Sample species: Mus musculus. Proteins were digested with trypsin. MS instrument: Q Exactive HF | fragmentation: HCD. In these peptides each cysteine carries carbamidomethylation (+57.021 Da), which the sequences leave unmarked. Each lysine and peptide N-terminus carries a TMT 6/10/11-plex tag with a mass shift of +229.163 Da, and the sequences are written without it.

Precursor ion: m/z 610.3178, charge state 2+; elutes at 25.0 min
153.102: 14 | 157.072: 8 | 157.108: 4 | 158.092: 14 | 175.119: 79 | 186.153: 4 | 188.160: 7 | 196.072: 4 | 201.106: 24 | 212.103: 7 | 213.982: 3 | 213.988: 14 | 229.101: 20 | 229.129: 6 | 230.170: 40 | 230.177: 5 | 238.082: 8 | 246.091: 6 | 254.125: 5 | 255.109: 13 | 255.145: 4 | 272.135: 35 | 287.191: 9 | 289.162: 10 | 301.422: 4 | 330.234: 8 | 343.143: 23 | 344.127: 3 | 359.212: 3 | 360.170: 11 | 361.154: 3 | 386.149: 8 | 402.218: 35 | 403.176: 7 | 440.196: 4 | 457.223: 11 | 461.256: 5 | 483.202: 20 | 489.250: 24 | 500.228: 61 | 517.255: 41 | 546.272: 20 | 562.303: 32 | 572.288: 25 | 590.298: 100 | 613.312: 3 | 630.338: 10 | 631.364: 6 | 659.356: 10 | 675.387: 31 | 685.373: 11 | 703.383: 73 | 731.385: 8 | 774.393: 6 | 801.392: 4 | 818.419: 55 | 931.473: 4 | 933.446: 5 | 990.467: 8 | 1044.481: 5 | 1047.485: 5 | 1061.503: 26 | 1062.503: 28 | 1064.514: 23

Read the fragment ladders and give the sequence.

The precursor sits at m/z 610.3178 with charge 2+, so the neutral mass is 1218.621 Da.

The y ladder begins at 19.018 (water plus a proton) and is read from the C-terminus:
y1 175.119: +156.101 = R
y2 289.162: +114.043 = N
y4 517.255: +228.093 = a gap that fits D + L/I, or E + V, or M + P, or N + N (order open)
y5 630.338: +113.083 = L/I
y6 731.385: +101.047 = T
y7 818.419: +87.034 = S
y8 933.446: +115.027 = D
Remainder from the last y ion to MH+: 286.18 = G with the terminal +229.16

From the N-terminus, the b series, with one proton (1.007) as its origin:
b1 287.191: +286.184 = G with the terminal +229.16
b2 402.218: +115.027 = D
b3 489.250: +87.032 = S
b4 590.298: +101.048 = T
b5 703.383: +113.085 = L/I
b7 931.473: +228.090 = a gap that fits M + P, or N + N (order open)
End of the b ladder to MH+ - H2O: 270.14 = a gap that fits N + R (order open)

Partial sequence: GDSTL{228.090}NR. I and L are not distinguished.

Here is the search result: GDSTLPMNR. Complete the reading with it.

PM weighs 228.093, for the gap of 228.090.
Whole peptide: calculated 1218.623 Da, measured 1218.621.

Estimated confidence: very high
Assigned peaks:
* 157.11 = y1-H2O
* 158.09 = y1-NH3
* 175.12 = y1
* 201.11 = PM-CO internal
* 229.10 = PM internal
* 230.17 = tag ion
* 246.09 = MN internal
* 272.14 = y2-NH3
* 287.19 = b1
* 289.16 = y2
* 343.14 = PMN internal
* 402.22 = b2
* 403.18 = y3-NH3
* 461.26 = a3
* 489.25 = b3
* 500.23 = y4-NH3
* 517.26 = y4
* 562.30 = a4
* 572.29 = b4-H2O
* 590.30 = b4
* 613.31 = y5-NH3
* 630.34 = y5
* 675.39 = a5
* 685.37 = b5-H2O
* 703.38 = b5
* 731.39 = y6
* 801.39 = y7-NH3
* 818.42 = y7
* 931.47 = b7
* 933.45 = y8